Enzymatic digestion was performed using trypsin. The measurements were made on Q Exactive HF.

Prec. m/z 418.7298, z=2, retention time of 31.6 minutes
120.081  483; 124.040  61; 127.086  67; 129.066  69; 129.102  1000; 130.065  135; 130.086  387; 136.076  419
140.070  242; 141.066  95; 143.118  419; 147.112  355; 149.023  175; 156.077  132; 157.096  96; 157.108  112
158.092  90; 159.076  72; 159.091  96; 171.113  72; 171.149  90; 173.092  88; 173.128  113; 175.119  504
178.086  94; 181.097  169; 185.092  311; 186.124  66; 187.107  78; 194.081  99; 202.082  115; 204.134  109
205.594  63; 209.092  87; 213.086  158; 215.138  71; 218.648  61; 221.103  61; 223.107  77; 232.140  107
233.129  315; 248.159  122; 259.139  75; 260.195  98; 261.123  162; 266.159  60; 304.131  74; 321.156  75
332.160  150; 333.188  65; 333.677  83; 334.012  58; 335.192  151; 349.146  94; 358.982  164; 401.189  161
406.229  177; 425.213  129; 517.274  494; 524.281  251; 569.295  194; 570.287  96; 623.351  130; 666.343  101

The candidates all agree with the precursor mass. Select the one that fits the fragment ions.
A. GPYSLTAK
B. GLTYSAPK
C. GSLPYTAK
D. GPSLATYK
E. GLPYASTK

The peptide is GLPYASTK (E). In terms of matched b and y ions, the counts are 1 for A, 4 for B, 1 for C, 1 for D and 8 for E.

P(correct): 99%
Explained peaks:
  129.102 y1-H2O+
  130.086 y1-NH3+
  136.076 Imm-Y
  143.118 a2+
  147.112 y1+
  171.113 b2+
  248.159 y2+
  332.160 int PYA
  333.677 y6++
  335.192 y3+
  406.229 y4+
  569.295 y5+
  666.343 y6+